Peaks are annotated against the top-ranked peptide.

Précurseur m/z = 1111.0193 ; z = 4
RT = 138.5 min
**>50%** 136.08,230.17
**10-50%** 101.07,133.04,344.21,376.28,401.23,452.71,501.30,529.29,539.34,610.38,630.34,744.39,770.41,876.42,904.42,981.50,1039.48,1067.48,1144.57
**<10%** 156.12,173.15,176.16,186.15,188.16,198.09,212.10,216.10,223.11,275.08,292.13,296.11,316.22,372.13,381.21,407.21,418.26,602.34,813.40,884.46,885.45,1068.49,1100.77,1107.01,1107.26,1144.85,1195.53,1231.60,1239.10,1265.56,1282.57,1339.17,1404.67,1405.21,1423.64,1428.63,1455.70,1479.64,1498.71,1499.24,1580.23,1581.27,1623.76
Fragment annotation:
  101.07 immonium Q
  133.04 immonium C(cam)
  136.08 immonium Y
  198.09 TN-H2O internal
  212.10 PN internal
  216.10 TN internal
  230.17 intact tag
  275.08 NC[+57.0215] internal
  292.13 YQ internal
  316.22 a1
  344.21 b1
  372.13 PNC[+57.0215] internal
  376.28 y1
  401.23 b2
  501.30 a3
  529.29 b3
  539.34 y2
  602.34 a4
  610.38 y3
  630.34 b4
  744.39 b5
  770.41 y4
  876.42 a6
  884.46 y5
  904.42 b6
  981.50 y6
  1039.48 a7
  1067.48 b7
  1144.57 y7
  1195.53 b8
  1239.10 y17²⁺
  1265.56 b9-NH3
  1282.57 b9
  1339.17 y19²⁺
  1404.67 y20²⁺
  1498.71 y22²⁺
  1580.23 y23²⁺
  1623.76 y24²⁺
ID: [+229.1629]-NGQTNC[+57.0215]YQSYSTMSITD[-18.0106]C[+57.0215]RETGSSK[+229.1629]YPNC[+57.0215]AYK[+229.1629] (prob. 35%); else [+229.1629]-NGQTNC[+57.0215]YQSYSTMSIT[-18.0106]DC[+57.0215]RETGSSK[+229.1629]YPNC[+57.0215]AYK[+229.1629] (prob. 15%); else [+229.1629]-NGQTNC[+57.0215]YQSYSTMSITDC[+57.0215]RET[-18.0106]GSSK[+229.1629]YPNC[+57.0215]AYK[+229.1629] (prob. 10%); else [+229.1629]-NGQTNC[+57.0215]YQSYSTMSITDC[+57.0215]RETGS[-18.0106]SK[+229.1629]YPNC[+57.0215]AYK[+229.1629] (prob. 10%)
These differ only in where the modification sits.

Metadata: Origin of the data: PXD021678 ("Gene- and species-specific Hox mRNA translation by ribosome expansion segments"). The sample under study is from Mus musculus. Sample details: strain: C3H/10T1/2; material: cell lysate; extract: 4xS1m aptamer RNA pulldown, RNase A eluate. Proteins were subjected to digestion with trypsin. Which instrument and fragmentation? LTQ Orbitrap Elite and HCD.